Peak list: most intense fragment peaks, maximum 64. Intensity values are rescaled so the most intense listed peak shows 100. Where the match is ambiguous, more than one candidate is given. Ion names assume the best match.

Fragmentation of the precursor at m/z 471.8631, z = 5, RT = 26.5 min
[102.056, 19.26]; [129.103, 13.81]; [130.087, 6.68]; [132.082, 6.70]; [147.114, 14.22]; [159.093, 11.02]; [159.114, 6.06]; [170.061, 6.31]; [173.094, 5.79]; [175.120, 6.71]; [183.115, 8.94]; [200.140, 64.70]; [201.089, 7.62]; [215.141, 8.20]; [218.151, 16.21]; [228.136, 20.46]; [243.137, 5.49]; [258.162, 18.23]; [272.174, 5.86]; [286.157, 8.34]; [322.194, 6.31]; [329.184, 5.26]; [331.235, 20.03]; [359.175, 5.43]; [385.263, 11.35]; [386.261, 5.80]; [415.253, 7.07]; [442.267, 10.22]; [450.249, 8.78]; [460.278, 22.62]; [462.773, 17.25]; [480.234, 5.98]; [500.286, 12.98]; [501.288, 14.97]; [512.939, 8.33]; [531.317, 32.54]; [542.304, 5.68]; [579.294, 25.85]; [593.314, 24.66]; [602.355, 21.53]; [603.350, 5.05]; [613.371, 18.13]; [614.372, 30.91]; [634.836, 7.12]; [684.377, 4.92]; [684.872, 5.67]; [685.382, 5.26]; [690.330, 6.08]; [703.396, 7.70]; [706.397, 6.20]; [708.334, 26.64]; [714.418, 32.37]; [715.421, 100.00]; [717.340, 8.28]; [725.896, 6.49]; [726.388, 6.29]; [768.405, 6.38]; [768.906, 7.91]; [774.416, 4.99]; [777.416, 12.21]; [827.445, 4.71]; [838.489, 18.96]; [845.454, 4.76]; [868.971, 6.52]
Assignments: 102.06 (E immonium), 129.10 (y1-H2O+), 130.09 (y1-NH3+), 147.11 (y1+), 159.09 (W immonium), 200.14 (y2-H2O+), 218.15 (y2+), 258.16 (a2+), 286.16 (b2+), 331.24 (y3+), 442.27 (y4-H2O+), 460.28 (y4+), 531.32 (y5+), 602.36 (y6+), 703.40 (y7+), 768.41 (b13-H2O++), 768.91 (b13-NH3++), 777.42 (b13++)
Leading candidate: WVVDHKDFKPTLSVTAAELAK
Confidence in the match: highly likely, 90%
Modifications: none | Chemical formula: C109H171N27O31 | Precursor error: +6.6 ppm | Matched intensity: 36% | Bonds covered: 9 of 20 | Protein match: Adenylyl-sulfate reductase subunit alpha (aprA, A0A4P6HRV0)
Further peaks fit a co-eluting peptide: NLTLDIPR, 2+, precursor 471.28. Ions: 175.12 (y1+), 228.14 (b2+), 272.17 (y2+), 329.18 (b3+), 500.29 (y4+), 613.37 (y5+), 714.42 (y6+)

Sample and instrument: Recorded for this sample: material: cells; genotype: wild type; treatment: electron donor: ethanol; dose: 20 mM; medium: sulfate basal medium with cobalt and vitamin B12; time: mid-exponential phase. Proteolysis was carried out with trypsin. These are HCD spectra acquired on Orbitrap Exploris 480.